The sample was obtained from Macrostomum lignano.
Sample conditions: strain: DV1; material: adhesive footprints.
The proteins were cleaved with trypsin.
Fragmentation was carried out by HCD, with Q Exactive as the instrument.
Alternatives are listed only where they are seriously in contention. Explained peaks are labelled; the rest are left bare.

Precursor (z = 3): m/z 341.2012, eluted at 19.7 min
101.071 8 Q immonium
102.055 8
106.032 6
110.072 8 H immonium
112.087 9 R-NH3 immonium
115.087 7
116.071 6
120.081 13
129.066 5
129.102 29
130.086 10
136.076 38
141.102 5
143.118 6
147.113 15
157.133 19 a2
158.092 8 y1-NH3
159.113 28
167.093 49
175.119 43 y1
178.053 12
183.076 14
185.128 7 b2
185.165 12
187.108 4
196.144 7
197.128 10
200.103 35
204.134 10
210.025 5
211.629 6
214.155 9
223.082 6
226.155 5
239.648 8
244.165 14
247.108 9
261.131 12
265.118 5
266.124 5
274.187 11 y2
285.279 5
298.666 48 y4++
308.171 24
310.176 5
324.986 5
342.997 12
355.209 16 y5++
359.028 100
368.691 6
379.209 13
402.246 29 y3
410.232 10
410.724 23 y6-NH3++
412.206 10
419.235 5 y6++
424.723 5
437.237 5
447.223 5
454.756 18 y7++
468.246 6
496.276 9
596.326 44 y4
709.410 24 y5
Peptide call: LAQIH[Carbamidomethyl]QVR
Conf.: 0.90
Not ruled out: -
PTMs: carbamidomethylation on H5
Elemental formula: C44H76N16O12
Calculated mass: 1020.5829 Da
Protein's organism: Macrostomum lignano
Precursor neutral mass: 1020.582 Da
Stretches of unproven order: none